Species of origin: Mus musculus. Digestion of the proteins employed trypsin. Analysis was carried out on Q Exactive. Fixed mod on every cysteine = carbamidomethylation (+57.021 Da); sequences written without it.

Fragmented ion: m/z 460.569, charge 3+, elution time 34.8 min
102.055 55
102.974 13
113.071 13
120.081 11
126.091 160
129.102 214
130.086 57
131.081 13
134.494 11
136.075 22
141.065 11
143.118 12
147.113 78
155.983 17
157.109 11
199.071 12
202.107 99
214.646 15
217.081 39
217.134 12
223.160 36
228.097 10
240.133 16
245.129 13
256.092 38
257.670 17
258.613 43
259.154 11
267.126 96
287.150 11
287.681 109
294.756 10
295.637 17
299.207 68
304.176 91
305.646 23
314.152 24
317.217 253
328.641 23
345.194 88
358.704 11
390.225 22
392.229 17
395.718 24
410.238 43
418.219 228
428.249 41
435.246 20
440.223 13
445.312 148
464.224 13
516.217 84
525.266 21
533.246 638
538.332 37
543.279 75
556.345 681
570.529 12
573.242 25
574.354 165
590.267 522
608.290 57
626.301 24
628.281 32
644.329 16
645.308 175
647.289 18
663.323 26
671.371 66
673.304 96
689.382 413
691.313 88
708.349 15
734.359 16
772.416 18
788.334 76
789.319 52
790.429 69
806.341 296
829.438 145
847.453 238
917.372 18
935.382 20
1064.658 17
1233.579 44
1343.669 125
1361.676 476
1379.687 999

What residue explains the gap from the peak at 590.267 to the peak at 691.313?
Delta = 101.046; match: threonine (T) (residue mass 101.048).

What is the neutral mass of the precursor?
Neutral mass = 3 × (m/z − 1.00728) = 1378.685 Da.

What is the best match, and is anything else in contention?
  RFNDGTDEKK[+42.0106]K | firm, 99%

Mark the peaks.
102.055	Imm-E
120.081	Imm-F
126.091	Imm-K(ac)-NH3
129.102	y1-H2O
130.086	y1-NH3
143.118	Imm-K(ac)
147.113	y1
199.071	int(TD-H2O)
214.646	y3-NH3^2+
217.081	int(TD)
223.160	y3^2+
258.613	b4-NH3^2+
267.126	b4^2+
287.150	b2-NH3
287.681	y4^2+
295.637	b5^2+
299.207	y2-H2O
304.176	b2
317.217	y2
345.194	y5^2+
390.225	a3
395.718	y6^2+
410.238	int(EKK[+42.0106]-H2O)
418.219	b3
428.249	int(EKK[+42.0106])
445.312	y3
516.217	b4-NH3
533.246	b4
543.279	int(DEKK[+42.0106])
556.345	y4-H2O
573.242	b5-NH3
574.354	y4
590.267	b5
608.290	b10-H2O^2+
663.323	a6
671.371	y5-H2O
673.304	b6-H2O
689.382	y5
691.313	b6
772.416	y6-H2O
788.334	b7-H2O
789.319	b7-NH3
790.429	y6
806.341	b7
829.438	y7-H2O
847.453	y7
917.372	b8-H2O
935.382	b8
1233.579	b10
1379.687	precursor

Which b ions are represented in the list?
b2, b3, b4, b5, b6, b7, b8 and b10.